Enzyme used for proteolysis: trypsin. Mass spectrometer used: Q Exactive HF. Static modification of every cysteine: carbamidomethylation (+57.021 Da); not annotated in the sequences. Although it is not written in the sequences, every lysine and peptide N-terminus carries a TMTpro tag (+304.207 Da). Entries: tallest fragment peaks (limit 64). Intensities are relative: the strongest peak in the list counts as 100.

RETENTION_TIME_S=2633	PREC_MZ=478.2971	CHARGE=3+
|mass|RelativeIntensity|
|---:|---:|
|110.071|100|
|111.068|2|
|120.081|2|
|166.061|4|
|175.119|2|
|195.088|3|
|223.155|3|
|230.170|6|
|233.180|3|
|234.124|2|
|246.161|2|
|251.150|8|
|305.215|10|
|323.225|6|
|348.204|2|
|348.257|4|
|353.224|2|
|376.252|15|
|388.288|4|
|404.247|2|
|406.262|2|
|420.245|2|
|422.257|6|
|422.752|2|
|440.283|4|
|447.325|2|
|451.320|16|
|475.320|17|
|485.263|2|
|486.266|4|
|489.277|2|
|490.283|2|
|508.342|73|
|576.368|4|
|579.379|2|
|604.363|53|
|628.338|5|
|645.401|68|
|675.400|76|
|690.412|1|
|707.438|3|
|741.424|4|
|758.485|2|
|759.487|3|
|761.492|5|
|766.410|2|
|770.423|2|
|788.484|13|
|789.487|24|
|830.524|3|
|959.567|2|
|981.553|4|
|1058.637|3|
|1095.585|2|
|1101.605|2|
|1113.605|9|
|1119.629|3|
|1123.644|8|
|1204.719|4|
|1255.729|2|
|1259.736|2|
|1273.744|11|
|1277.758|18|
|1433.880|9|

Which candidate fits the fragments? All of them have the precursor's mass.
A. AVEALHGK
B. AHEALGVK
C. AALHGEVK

Option: A; peptide: AVEALHGK. Match counts for b and y ions: 9 for A, 2 for B and 2 for C.

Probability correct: 99%
Annotation: 110.071 Imm-H, 675.400 b4, 508.342 y2, 645.401 y3, 604.363 b3, 475.320 b2, 451.320 y1, 376.252 b1, 788.484 b5, 305.215 cleaved tag, 251.150 int(LH), 576.368 a3, 348.257 a1, 223.155 int(LH-CO), 195.088 int(HG), 447.325 a2, 758.485 y4, 246.161 y2-NH3++